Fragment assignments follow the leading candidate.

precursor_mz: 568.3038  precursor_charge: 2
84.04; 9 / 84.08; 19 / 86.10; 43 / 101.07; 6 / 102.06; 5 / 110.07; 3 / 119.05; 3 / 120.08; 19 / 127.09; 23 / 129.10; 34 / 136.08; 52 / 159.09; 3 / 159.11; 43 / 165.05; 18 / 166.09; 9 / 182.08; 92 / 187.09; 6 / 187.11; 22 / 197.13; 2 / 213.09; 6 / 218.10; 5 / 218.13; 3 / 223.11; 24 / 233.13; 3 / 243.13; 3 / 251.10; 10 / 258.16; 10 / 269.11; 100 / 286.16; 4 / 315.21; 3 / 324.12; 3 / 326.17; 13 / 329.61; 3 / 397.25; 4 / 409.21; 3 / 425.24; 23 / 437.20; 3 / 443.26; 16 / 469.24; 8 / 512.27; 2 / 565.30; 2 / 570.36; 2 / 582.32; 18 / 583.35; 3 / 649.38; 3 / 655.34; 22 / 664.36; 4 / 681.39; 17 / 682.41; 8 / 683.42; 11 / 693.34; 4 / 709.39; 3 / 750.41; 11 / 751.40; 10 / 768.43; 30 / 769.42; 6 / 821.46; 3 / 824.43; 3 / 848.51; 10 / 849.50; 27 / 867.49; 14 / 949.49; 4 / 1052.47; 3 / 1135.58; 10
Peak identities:
- 84.04: imm. Q-NH3
- 84.08: imm. K-NH3
- 86.10: imm. L/I
- 101.07: imm. Q
- 136.08: imm. Y
- 159.11: a2
- 182.08: y1
- 187.11: b2
- 213.09: int PD
- 251.10: y2-H2O
- 269.11: y2
- 315.21: b3
- 326.17: int PDL
- 425.24: b8-H2O 2+
- 443.26: b4
- 469.24: int KQPD
- 512.27: int PDLVS
- 655.34: b6
- 693.34: y6
- 750.41: b7-H2O
- 751.40: b7-NH3
- 768.43: b7
- 849.50: b8-H2O
- 867.49: b8
- 949.49: y8
Putative IDs:
* SVKQPDLVSY (0.99)
Monoisotopic mass: 1134.5921 Da
Bond coverage: 7 of 9
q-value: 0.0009
Source protein: BBSome complex assembly protein BBS10 (BBS10, Q8TAM1)
Species: Homo sapiens
Neutral mass: 1134.593 Da

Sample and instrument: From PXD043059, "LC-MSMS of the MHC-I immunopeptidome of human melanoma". Sample: Homo sapiens. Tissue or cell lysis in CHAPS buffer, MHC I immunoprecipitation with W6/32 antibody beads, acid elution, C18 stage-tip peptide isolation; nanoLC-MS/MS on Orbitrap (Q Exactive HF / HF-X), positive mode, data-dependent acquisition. Experimental condition: extract: MHC class I immunoprecipitated peptides. No enzymatic digestion preceded the measurement of these peptides.